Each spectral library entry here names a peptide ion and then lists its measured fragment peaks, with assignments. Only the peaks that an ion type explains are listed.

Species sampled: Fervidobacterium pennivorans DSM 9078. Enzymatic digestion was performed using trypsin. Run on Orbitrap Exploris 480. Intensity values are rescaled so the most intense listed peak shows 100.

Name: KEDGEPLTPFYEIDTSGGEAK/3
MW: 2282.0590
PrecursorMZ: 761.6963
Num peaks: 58
120.081 16 immonium F
129.103 45 y1-H2O
130.087 14 y1-NH3
136.076 100 immonium Y
147.113 38 y1
183.150 11 int. PL-CO
187.071 6 int. GE
197.129 6 int. LT-H2O
199.108 4 int. TP
200.140 5 y2-H2O
201.123 5 y2-NH3
211.145 12 int. PL
215.140 7 int. LT
217.134 56 int. PF-CO
218.153 19 y2
229.119 7 int. ID
240.135 7 b2-H2O
245.129 45 int. PF
258.146 5 b2
265.119 12 int. YE-CO
293.114 24 int. YE
294.182 10 int. PLT-H2O
312.193 14 int. PLT
328.650 5 b6++
331.126 4 int. SGGE
404.218 8 y4
408.194 16 int. PFY
426.710 10 b8-H2O++
435.715 7 b8++
461.237 28 y5
484.245 5 b9++
509.242 7 int. TPFY
531.237 5 y6-NH3
537.235 22 int. PFYE
548.271 29 y6
559.236 47 b5
649.316 49 y7
656.287 8 b6
707.332 15 y13++
741.378 8 a7
746.331 11 y8-H2O
751.370 5 b7-H2O
764.344 96 y8
769.375 31 b7
842.427 10 a8
852.412 46 b8-H2O
870.423 82 b8
877.428 68 y9
918.433 8 y17-H2O++
988.464 23 y10-H2O
1006.471 56 y10
1096.525 8 b10-H2O
1114.545 43 b10
1169.534 55 y11
1277.610 11 b11
1316.600 14 y12
1406.654 17 b12
1413.656 20 y13
Confidence: 0.99

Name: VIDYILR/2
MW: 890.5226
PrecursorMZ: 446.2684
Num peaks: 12
136.075 5 immonium Y
175.118 21 y1
185.164 90 a2
213.159 16 b2
271.177 7 y2-NH3
288.203 4 y2
328.188 3 b3
392.182 5 int. IDY
401.286 6 y3
564.350 29 y4
679.374 100 y5
792.461 19 y6
Confidence: 0.99

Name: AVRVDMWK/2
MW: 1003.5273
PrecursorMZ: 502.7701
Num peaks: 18
129.102 82 y1-H2O
130.086 52 y1-NH3
143.118 16 a2
147.113 65 y1
159.091 100 immonium W
171.113 6 b2
290.130 7 y4++
327.212 8 b3
333.192 15 y2
371.202 7 int. RVD
464.232 10 y3
541.309 97 b5
644.356 9 a6
672.349 81 b6
678.321 8 y5
817.400 4 y6-NH3
830.432 40 a7
858.429 31 b7
Confidence: 0.99